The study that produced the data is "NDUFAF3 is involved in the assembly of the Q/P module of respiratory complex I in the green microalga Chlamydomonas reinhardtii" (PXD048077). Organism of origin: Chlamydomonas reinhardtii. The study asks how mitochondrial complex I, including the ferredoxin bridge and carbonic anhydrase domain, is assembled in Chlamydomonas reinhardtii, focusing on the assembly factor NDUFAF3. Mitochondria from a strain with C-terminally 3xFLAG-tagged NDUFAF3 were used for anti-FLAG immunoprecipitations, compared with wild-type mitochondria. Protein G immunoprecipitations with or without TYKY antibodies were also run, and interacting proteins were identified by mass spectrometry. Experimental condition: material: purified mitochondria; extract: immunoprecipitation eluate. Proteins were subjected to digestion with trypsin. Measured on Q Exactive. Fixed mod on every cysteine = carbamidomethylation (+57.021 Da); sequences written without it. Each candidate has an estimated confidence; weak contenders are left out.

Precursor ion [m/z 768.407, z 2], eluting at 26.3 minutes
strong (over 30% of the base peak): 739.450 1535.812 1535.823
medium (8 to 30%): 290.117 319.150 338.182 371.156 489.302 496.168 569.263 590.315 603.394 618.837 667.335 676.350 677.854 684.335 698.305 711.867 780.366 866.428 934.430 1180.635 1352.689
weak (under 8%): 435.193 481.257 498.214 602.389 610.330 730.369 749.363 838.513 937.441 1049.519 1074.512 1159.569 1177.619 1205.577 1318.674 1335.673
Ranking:
1. IADGPDEVHLGTIAK - near certain, 99%
Chemical formula: C67H110N18O23 | Theoretical neutral mass: 1534.7991 Da | Cleavages seen: 11 of 14 | Protein: Acyl-CoA dehydrogenase (CHLRE_16g675850v5, A0A2K3CVE5) | Neutral mass: 1534.799 Da | Order not shown by the fragments: P5-D6, G11-T12, A14-K15
Fragment annotation: 489.302 y5+ | 569.263 b6+ | 590.315 y11++ | 602.389 y6+ | 610.330 y12-NH3++ | 618.837 y12++ | 667.335 y13-H2O++ | 676.350 y13++ | 698.305 b7+ | 711.867 y14++ | 739.450 y7+ | 838.513 y8+ | 934.430 b9+ | 1205.577 b12+ | 1318.674 b13+ | 1535.812 p+